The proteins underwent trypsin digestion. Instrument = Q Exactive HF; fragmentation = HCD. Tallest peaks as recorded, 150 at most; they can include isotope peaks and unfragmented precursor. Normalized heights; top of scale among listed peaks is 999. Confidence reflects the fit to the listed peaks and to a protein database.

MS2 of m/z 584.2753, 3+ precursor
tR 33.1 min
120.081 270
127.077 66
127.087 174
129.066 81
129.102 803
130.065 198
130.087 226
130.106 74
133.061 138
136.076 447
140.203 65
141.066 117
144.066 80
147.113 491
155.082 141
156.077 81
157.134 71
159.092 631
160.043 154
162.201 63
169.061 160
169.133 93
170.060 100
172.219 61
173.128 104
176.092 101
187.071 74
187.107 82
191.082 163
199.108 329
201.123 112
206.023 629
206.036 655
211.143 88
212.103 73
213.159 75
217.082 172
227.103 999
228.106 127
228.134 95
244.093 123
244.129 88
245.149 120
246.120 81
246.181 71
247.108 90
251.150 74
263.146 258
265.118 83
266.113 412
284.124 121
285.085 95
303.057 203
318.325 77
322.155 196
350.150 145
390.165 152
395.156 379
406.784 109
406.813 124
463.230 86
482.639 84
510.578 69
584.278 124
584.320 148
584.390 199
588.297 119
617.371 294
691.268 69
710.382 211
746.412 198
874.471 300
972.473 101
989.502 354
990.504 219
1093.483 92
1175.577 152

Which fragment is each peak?
129.102 = y(1)-H2O; 130.087 = y(1)-NH3; 130.106 = y(1)-H2O M+1; 136.076 = Y immonium; 147.113 = y(1); 159.092 = W immonium; 169.061 = b(2)-H2O; 187.071 = b(2); 246.181 = y(2); 266.113 = b(3)-H2O; 284.124 = b(3); 390.165 = PEY internal; 395.156 = b(4)-H2O; 588.297 = y(9) 2+; 617.371 = y(5); 691.268 = PEYWD internal; 746.412 = y(6); 874.471 = y(7); 972.473 = y(8)-NH3; 989.502 = y(8); 990.504 = y(8) M+1; 1175.577 = y(9)

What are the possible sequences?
{"EGPEYWDQETRNVK": "99%"}

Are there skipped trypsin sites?
No cut occurred after R11, so the count is 1.

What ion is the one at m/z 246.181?
m/z 246.181 represents y(2), namely the last 2 residues (VK), charge 1+.

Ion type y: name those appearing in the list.
y1, y2, y5, y6, y7, y8 and y9.

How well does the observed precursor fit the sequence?
Theoretical m/z 584.2726; mass error +4.7 ppm.